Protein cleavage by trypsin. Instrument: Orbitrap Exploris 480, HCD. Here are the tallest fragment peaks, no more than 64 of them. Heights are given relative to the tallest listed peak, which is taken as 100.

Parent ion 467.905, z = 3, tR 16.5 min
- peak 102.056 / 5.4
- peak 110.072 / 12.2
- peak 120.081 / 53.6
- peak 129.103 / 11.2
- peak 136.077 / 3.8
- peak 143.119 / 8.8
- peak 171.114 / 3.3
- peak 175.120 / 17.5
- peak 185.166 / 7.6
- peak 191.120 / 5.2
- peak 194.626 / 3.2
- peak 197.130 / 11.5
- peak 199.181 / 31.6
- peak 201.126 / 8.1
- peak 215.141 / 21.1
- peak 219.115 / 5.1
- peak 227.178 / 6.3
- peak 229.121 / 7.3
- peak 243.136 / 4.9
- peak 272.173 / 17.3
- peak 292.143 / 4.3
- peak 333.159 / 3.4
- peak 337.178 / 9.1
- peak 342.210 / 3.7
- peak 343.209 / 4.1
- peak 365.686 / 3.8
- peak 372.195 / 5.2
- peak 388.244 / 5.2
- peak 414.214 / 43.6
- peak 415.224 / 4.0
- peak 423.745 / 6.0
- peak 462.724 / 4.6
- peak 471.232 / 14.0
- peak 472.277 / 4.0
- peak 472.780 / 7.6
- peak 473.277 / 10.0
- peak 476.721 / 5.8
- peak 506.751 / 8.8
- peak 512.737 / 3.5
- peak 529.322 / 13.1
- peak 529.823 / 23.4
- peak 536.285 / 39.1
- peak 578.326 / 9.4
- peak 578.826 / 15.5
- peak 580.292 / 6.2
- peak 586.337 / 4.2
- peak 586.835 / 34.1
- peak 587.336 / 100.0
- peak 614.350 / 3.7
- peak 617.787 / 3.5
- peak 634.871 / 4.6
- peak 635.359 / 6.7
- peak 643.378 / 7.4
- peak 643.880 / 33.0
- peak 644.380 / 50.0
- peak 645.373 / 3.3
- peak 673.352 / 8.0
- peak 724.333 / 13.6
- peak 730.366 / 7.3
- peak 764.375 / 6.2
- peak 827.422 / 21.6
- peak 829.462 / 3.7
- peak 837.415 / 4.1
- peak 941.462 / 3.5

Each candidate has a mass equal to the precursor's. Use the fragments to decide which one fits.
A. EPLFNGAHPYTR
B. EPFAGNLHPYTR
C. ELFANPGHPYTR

ELFANPGHPYTR (C). Matched b and y ion counts: 4 for A, 4 for B and 13 for C.

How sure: 99%
Assignments: a1 = 102.056; H immonium = 110.072; F immonium = 120.081; Y immonium = 136.077; y1 = 175.120; a2 = 215.141; b2 = 243.136; int. PGH = 292.143; int. FAN = 333.159; y5++ = 337.178; y6++ = 365.686; b3-H2O = 372.195; y7++ = 414.214; y8-NH3++ = 462.724; y8++ = 471.232; y9++ = 506.751; y4 = 536.285; y10++ = 580.292; y5 = 673.352; y6 = 730.366; y7 = 827.422; y8 = 941.462